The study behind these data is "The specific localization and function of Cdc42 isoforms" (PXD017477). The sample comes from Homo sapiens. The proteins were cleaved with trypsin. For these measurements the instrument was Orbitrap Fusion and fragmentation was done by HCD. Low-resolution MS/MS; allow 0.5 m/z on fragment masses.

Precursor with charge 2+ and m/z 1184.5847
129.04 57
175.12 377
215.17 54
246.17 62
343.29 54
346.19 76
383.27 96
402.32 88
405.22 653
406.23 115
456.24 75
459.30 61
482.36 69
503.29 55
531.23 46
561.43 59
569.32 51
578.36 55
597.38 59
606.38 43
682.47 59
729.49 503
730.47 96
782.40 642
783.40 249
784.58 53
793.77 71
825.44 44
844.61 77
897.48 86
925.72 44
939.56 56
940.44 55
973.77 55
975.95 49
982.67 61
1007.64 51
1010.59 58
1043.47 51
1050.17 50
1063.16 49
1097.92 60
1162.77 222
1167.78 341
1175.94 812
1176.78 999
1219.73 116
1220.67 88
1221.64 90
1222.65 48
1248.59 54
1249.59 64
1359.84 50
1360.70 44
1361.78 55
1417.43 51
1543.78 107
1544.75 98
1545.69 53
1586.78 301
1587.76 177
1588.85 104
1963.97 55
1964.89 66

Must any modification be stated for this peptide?
None.

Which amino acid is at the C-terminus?
Arginine, R.

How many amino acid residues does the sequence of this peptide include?
Residues: 19.

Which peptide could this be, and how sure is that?
NMRETLVYLTHLDYVDTER 99%

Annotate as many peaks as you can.
175.12 = y1 | 246.17 = b2 | 402.32 = b3 | 405.22 = y3 | 406.23 = y3+i | 531.23 = b4 | 782.40 = y6 | 783.40 = y6+i | 844.61 = b7 | 897.48 = y7 | 982.67 = b16²⁺ | 1007.64 = b8 | 1010.59 = y8 | 1175.94 = prec-H2O²⁺ | 1221.64 = b10 | 1222.65 = b10+i | 1248.59 = y10 | 1361.78 = y11 | 1586.78 = b13 | 1587.76 = b13+i | 1963.97 = b16 | 1964.89 = b16+i

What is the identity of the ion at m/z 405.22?
Identity of m/z 405.22: y3 - the last 3 residues (TER), charge 1+.

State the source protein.
Exportin-1 (XPO1, O14980), residues 456 to 474.